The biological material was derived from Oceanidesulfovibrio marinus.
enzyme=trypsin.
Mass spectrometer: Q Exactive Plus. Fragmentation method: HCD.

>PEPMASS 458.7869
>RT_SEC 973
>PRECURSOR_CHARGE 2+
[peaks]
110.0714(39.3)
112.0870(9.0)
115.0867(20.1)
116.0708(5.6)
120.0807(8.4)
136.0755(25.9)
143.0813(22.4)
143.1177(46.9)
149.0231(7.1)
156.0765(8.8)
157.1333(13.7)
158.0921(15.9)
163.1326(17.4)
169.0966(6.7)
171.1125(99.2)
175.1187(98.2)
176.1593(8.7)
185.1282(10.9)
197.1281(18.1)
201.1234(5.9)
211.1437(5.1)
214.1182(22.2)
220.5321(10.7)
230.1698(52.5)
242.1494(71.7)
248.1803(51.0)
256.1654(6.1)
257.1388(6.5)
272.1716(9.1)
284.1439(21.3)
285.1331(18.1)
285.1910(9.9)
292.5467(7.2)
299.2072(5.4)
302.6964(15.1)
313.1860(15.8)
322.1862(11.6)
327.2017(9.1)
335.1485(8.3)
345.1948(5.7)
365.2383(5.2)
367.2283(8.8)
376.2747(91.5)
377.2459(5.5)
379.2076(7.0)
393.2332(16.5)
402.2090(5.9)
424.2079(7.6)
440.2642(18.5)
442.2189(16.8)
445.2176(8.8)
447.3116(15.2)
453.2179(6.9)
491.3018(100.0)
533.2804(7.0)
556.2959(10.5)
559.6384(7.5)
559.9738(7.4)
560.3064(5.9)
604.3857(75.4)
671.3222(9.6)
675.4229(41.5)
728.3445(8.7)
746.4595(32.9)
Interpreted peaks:
mz,ion
376.2747,y1 +K(tmt)
491.3018,y2 +D
604.3857,y3 +L
675.4229,y4 +A
746.4595,y5 +A
171.1125,b2 +VA
242.1494,b3 +A
313.1860,b4 +A
143.1177,a2
285.1910,a4
115.0867,AA-CO internal
143.0813,AA internal
157.1333,AL-CO internal
185.1282,AL internal
214.1182,AAA internal
256.1654,AAL internal
327.2017,AAAL internal
230.1698,tag ion
Possible sequences:
* VAAALDK(tmt) - 98%
Modifications: a TMT 6/10/11-plex tag on K7; Monoisotopic mass: 915.5592 Da; Mass error: +0.0 ppm; Cleavages seen: 5 of 6; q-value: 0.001; Neutral mass: 915.559 Da; Order not fixed by the main ion series: V1-A2